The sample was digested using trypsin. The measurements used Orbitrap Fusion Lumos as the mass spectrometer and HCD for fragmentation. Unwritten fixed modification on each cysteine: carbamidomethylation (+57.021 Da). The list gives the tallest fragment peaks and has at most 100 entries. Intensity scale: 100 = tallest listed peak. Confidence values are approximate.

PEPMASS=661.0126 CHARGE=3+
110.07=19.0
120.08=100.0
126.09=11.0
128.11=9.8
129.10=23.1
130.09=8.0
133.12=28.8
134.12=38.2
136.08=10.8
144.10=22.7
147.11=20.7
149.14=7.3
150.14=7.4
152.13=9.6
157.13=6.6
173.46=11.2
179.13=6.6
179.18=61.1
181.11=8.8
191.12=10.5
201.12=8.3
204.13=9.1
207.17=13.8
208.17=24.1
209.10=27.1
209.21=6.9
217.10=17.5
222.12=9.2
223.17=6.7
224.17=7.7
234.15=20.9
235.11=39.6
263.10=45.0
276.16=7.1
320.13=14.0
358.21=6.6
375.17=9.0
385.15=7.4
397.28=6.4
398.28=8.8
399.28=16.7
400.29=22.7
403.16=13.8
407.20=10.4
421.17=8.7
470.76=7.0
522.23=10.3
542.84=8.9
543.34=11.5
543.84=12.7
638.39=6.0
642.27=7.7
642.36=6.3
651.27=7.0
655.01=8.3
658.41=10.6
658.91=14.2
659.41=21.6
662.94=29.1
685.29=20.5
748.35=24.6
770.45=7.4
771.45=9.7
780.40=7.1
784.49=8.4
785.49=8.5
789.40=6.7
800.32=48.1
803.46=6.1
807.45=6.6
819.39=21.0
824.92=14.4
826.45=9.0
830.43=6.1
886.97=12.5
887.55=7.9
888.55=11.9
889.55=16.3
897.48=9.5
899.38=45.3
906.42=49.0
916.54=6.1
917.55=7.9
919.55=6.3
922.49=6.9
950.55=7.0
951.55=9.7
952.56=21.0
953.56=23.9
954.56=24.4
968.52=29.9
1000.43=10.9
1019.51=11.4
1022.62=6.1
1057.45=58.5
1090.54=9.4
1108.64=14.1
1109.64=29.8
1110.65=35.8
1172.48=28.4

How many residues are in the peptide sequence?
A total of 20 residues.

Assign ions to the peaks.
147.11 [y1 +K], 234.15 [y2 +S], 803.46 [y8], 470.76 [y9++ +H], 830.43 [y17++], 886.97 [y18++ +L], 922.49 [y19++ +A], 209.10 [b2 +HA], 780.40 [b8], 789.40 [b16++], 824.92 [b17++ +A], 129.10 [y1-H2O], 130.09 [y1-NH3], 181.11 [a2], 655.01 [precursor-H2O+++], 110.07 [Imm-H], 120.08 [Imm-F]

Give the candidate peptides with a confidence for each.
{"HALSNSLGFGGHNATLAVSK": "99%"}

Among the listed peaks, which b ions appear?
b2, b8, b16 and b17.

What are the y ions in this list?
y1, y2, y8, y9, y17, y18 and y19.

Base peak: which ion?
It is Imm-F at m/z 120.08: the immonium ion of phenylalanine.